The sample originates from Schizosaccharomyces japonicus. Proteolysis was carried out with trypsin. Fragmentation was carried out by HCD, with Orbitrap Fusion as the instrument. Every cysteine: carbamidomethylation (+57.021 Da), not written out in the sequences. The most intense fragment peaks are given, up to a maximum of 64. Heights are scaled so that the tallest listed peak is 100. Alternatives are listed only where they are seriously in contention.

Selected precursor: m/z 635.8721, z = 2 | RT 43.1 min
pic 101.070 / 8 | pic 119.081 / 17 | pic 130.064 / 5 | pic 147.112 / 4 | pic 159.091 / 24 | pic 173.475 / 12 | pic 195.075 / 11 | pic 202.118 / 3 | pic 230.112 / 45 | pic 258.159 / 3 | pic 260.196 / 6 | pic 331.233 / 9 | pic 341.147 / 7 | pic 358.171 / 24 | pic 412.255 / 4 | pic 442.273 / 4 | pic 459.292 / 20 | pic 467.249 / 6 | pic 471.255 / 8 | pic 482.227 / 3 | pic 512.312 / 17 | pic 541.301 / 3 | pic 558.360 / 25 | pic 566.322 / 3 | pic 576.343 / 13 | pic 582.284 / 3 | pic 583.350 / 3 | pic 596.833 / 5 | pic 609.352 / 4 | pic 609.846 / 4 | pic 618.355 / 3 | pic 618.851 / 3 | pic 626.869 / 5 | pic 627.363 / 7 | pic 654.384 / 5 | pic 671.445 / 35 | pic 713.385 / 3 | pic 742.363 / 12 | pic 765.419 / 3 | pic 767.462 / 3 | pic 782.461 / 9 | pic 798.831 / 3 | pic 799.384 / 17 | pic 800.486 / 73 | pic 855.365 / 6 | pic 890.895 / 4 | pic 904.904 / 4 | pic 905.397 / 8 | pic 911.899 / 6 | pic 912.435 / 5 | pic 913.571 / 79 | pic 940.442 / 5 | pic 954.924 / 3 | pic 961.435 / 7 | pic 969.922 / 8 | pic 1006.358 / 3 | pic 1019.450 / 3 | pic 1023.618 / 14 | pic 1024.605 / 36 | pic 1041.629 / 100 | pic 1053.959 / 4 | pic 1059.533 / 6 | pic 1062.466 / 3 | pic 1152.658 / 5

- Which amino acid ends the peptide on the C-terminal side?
  That is lysine (K).

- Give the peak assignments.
  y1+ 147.11; y2+ 260.20; y3+ 331.23; y4+ 459.29; y5+ 558.36; y6+ 671.45; y7+ 800.49; y8+ 913.57; y9+ 1041.63; b2+ 230.11; b3+ 358.17; b4+ 471.26; b6+ 713.39; y9-H2O+ 1023.62; y9-NH3+ 1024.61; y9-H2O++ 512.31; y10-NH3+ 1152.66; y10-H2O++ 576.34; b3-NH3+ 341.15; b5-H2O+ 582.28; a2+ 202.12; precursor-H2O++ 626.87; precursor-NH3++ 627.36; int LVQA 412.26; Imm-Q 101.07

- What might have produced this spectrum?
  #1 TQQLELVQALK [99%]

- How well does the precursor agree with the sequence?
  Theoretical m/z = 635.8719, thus error = +0.3 ppm.

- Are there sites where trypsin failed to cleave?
  None present.